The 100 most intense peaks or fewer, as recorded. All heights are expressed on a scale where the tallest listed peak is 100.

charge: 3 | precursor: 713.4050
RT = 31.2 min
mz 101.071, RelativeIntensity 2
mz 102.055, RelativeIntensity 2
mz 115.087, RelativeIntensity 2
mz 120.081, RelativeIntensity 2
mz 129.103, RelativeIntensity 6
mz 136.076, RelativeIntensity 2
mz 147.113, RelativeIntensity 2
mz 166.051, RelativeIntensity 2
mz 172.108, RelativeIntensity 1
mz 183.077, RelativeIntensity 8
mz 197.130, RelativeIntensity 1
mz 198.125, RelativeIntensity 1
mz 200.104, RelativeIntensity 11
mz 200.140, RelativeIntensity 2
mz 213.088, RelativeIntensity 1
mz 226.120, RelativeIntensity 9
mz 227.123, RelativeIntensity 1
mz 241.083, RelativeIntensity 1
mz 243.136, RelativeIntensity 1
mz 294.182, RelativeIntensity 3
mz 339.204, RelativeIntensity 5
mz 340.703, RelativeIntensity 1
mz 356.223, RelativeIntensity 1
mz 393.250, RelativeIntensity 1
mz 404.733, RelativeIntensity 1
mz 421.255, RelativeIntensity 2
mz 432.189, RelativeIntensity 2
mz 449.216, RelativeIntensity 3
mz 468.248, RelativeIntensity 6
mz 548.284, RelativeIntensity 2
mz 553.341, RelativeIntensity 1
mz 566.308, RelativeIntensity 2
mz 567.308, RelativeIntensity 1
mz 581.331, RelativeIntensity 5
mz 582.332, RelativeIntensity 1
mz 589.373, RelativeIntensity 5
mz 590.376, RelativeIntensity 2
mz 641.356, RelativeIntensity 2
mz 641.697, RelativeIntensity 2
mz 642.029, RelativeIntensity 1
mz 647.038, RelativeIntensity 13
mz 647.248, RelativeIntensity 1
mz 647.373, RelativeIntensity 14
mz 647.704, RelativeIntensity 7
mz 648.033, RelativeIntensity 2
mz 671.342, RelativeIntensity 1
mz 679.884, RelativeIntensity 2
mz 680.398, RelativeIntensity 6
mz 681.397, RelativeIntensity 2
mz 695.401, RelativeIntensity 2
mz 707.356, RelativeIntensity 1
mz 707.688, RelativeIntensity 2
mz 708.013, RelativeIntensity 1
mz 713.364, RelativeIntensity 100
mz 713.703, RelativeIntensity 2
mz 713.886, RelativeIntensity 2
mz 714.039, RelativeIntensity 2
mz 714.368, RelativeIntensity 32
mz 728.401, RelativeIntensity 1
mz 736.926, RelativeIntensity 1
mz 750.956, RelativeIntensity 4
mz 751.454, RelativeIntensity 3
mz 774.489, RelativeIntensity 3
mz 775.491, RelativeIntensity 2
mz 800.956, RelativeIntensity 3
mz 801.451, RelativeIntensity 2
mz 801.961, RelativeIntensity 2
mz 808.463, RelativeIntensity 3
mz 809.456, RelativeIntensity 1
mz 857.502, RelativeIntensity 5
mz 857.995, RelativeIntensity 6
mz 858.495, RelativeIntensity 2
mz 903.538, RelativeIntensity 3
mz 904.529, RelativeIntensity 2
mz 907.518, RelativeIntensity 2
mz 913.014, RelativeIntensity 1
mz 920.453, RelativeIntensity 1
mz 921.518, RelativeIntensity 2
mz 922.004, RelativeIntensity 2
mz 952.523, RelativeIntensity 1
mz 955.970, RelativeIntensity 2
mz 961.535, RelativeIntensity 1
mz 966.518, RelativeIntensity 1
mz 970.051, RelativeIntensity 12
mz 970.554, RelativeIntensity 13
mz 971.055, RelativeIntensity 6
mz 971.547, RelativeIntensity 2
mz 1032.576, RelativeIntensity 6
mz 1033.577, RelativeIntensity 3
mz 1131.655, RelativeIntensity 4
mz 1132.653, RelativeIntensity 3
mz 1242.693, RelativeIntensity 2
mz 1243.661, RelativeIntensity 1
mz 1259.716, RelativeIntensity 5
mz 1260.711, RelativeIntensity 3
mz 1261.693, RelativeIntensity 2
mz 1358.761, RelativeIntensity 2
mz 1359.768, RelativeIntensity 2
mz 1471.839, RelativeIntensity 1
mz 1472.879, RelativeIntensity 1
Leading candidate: AQPQLELVQVEEGKPVVFK
Probability correct: 99%
Other contenders: none
Elemental formula: C98H160N24O29
Mass error: +6.9 ppm
Matched intensity: 49%
Order not shown by the fragments: A1-Q2, G13-K14, P15-V16
Annotated peaks: 147.113 = y1, 294.182 = y2, 393.250 = y3, 197.130 = y3 2+, 589.373 = y5, 774.489 = y7, 903.538 = y8, 1032.576 = y9, 1131.655 = y10, 1259.716 = y11, 1358.761 = y12, 679.884 = y12 2+, 1471.839 = y13, 800.956 = y14 2+, 857.502 = y15 2+, 921.518 = y16 2+, 970.051 = y17 2+, 647.038 = y17 3+, 200.104 = b2, 129.103 = y1-H2O, 1242.693 = y11-NH3, 913.014 = y16-NH3 2+, 961.535 = y17-NH3 2+, 183.077 = b2-NH3, 172.108 = a2, 198.125 = internal-QP-CO, 226.120 = internal-QP, 243.136 = internal-LE, 339.204 = internal-PQL, 468.248 = internal-PQLE, 581.331 = internal-PQLEL, 680.398 = internal-PQLELV, 101.071 = imm. Q, 102.055 = imm. E, 120.081 = imm. F, 227.123 = internal-QP isotope, 582.332 = internal-PQLEL isotope, 590.376 = y5 isotope, 647.373 = y17 3+ isotope, 647.704 = y17 3+ 2nd isotope, 648.033 = y17 3+ 3rd isotope, 681.397 = internal-PQLELV isotope, 775.491 = y7 isotope, 801.451 = y14 2+ isotope, 970.554 = y17 2+ isotope, 971.055 = y17 2+ 2nd isotope, 1033.577 = y9 isotope, 1132.653 = y10 isotope, 1260.711 = y11 isotope, 1359.768 = y12 isotope

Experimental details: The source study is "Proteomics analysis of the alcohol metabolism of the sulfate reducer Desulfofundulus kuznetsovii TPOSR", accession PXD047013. The sample was obtained from Desulfofundulus sp. TPOSR. The sample: strain: TPOSR (DSM 110707); genome: GCF_011393055.1; material: cells; treatment: methanol (20 mM) as electron donor; time: mid-exponential phase. Proteolytic enzyme: trypsin. Instrument and fragmentation method: Orbitrap Exploris 480, HCD.